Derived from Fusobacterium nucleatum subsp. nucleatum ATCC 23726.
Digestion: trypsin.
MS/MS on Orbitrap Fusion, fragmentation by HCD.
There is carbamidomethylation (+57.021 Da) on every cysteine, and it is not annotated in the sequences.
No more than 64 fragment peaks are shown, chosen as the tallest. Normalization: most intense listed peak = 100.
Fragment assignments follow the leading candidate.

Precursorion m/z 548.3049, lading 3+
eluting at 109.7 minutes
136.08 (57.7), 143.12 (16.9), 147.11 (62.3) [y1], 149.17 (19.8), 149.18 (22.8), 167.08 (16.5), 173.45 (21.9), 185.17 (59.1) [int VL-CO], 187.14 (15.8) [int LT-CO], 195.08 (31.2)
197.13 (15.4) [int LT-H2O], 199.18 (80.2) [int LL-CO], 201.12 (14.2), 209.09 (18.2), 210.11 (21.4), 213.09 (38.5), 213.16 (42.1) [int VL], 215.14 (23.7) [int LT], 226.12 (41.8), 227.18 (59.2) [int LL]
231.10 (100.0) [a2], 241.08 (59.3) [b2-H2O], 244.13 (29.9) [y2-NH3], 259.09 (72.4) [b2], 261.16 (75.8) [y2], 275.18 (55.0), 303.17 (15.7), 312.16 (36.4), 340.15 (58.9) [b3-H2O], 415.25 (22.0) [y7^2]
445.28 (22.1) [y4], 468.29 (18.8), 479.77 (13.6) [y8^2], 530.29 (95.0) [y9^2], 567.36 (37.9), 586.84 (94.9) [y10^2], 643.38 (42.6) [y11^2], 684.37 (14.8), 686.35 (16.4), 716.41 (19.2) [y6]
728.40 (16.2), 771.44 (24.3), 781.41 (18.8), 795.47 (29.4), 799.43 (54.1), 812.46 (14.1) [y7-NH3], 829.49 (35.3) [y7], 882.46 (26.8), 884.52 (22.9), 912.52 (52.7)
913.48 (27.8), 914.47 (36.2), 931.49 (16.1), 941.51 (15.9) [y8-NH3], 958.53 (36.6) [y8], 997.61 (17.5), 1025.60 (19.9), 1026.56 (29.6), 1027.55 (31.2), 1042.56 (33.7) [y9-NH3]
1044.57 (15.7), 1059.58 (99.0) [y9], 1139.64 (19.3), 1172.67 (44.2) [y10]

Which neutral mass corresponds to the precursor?
Take the m/z, subtract 1.00728, multiply what remains by 3, and you get 1641.893 Da.

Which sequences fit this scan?
EEVLLTEIRDALNK
P(correct): 99%
Other possibilities: none

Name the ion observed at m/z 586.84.
The peak at m/z 586.84 is assigned to y10^2, which represents the last 10 residues (LTEIRDALNK), charge 2+.

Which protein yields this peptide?
Large-conductance mechanosensitive channel (mscL, Q8RFE0), residues 125 to 138.

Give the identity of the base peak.
It is a2 at m/z 231.10: the first 2 residues (EE), charge 1+, minus CO.

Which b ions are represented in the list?
b2.